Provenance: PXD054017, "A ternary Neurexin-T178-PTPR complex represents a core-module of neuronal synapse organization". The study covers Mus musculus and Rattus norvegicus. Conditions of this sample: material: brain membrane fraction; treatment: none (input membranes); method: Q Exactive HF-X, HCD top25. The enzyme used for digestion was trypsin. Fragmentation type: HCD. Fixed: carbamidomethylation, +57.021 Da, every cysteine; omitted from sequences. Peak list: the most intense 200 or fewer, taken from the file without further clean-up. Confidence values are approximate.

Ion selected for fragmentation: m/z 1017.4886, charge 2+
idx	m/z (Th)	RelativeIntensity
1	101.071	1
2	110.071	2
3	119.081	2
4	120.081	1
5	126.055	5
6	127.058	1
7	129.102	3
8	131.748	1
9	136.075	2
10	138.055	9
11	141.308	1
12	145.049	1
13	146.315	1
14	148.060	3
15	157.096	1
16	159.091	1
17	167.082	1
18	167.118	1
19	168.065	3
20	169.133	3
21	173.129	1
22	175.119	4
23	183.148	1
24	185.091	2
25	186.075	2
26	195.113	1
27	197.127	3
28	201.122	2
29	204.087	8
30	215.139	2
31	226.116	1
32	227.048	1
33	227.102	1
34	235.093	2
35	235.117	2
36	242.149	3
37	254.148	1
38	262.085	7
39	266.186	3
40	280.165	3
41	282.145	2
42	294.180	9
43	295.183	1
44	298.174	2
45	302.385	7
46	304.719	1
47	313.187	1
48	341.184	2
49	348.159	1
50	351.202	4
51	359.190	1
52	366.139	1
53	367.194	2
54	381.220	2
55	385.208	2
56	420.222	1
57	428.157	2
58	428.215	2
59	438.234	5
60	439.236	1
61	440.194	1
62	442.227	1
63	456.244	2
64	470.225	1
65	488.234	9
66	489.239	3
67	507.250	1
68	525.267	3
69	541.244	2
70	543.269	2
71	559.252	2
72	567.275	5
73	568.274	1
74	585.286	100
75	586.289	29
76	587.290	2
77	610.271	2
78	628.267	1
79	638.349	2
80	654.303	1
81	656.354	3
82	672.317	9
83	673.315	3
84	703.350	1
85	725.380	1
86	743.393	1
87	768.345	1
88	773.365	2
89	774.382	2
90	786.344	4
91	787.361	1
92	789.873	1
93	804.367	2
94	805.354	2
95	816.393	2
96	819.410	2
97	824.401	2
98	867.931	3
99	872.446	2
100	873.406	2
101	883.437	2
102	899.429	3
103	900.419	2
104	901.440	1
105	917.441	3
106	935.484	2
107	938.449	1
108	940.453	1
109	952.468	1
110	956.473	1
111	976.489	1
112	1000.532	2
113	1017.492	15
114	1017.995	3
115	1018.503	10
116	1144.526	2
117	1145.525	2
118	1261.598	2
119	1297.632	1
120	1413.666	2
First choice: TCPSISSAISSAVTSPPVGSE, secure
Mods: only the fixed ones
Monoisotopic mass: 2032.9623 Da
Mass error: +0.2 ppm
Bond coverage: 11 of 20
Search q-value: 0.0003
Protein's organism: Mus musculus
Observed mass: 2032.963 Da
Order taken from the database: T1-C2, P3-I5, S6-A8, S10-A12, P17-G19
Assignments: 129.102 (internal VG-28); 148.060 (y1); 157.096 (internal VG); 167.082 (internal PS-18); 167.118 (internal PP-28); 169.133 (internal PV-28); 173.129 (internal SI-28); 185.091 (internal PS); 195.113 (internal PP); 197.127 (internal PV); 201.122 (internal SI); 235.093 (y2); 254.148 (internal PVG); 262.085 (b2); 280.165 (internal PSI-18); 282.145 (internal SPP); 294.180 (internal PPV); 295.183 (internal PPV 13C); 298.174 (internal PSI); 341.184 (internal PVGS); 351.202 (internal PPVG); 359.190 (internal ISSA); 385.208 (internal PSIS); 428.157 (b4-18); 438.234 (internal PPVGS); 439.236 (internal PPVGS 13C); 470.225 (y5-18); 488.234 (y5); 489.239 (y5 13C); 541.244 (b5-18); 543.269 (internal PSISSA); 559.252 (b5); 567.275 (y6-18); 568.274 (y6-18 13C); 585.286 (y6); 586.289 (y6 13C); 587.290 (y6 13C2); 628.267 (b6-18); 654.303 (y7-18); 672.317 (y7); 673.315 (y7 13C); 773.365 (y8); 786.344 (b8-18); 787.361 (b8-18 13C); 804.367 (b8); 872.446 (y9); 899.429 (b9-18); 900.419 (b9-18 13C); 917.441 (b9); 1017.492 (precursor^2+); 1017.995 (precursor^2+ 13C); 1144.526 (b12-18); 1145.525 (b12-18 13C); 1261.598 (b13)